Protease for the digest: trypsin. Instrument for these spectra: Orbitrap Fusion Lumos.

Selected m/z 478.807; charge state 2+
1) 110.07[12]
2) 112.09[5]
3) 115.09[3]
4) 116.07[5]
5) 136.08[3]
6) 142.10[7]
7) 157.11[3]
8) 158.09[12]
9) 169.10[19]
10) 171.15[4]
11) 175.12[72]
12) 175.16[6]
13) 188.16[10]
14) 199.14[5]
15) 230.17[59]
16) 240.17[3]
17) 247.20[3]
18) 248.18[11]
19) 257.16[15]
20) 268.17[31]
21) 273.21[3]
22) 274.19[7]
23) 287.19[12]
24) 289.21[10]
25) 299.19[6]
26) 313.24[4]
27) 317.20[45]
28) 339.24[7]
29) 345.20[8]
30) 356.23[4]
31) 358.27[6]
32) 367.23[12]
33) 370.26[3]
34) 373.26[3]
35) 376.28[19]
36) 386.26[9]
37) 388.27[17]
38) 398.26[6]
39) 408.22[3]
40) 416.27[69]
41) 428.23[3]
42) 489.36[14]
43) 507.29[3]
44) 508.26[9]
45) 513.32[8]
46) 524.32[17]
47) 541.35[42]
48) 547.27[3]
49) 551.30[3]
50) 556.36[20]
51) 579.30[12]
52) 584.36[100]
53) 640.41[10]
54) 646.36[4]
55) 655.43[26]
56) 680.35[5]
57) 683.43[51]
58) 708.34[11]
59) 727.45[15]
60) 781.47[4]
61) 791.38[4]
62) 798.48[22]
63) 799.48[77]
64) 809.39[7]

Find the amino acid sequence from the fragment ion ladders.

The precursor's neutral mass is 955.599 Da, given m/z 478.807 and charge 2+.

Here is the y series, read from the C-terminus and starting from water plus a proton (19.018):
y1 175.12: +156.10 = R
y2 274.19: +99.07 = V
y3 373.26: +99.07 = V
y5 541.35: +168.09 = possibly A + P
y6 640.41: +99.06 = V
From the end of the y ladder to the whole peptide (MH+): 316.20 = S with the terminal +229.16

Start at 1.007 (a proton) and follow the b series from the N-terminus:
b1 317.20: +316.19 = S with the terminal +229.16
b2 416.27: +99.07 = V
b3 513.32: +97.05 = P
b4 584.36: +71.04 = A
b5 683.43: +99.07 = V
Between the last b ion and the whole peptide (MH+ - H2O): 255.17 = possibly R + V

Peptide matched to the spectrum: [TMT6plex]-SVPAVVR, computed mass 955.602 Da.

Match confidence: 99%
Ions assigned:
175.12 y1
274.19 y2
373.26 y3
541.35 y5
640.41 y6
317.20 b1
416.27 b2
513.32 b3
584.36 b4
683.43 b5
157.11 y1-H2O
158.09 y1-NH3
257.16 y2-NH3
356.23 y3-NH3
524.32 y5-NH3
398.26 b2-H2O
289.21 a1
388.27 a2
556.36 a4
655.43 a5
169.10 int. PA
171.15 int. VV-CO
199.14 int. VV
268.17 int. VPA
367.23 int. VPAV
112.09 imm(R-NH3)
230.17 tag ion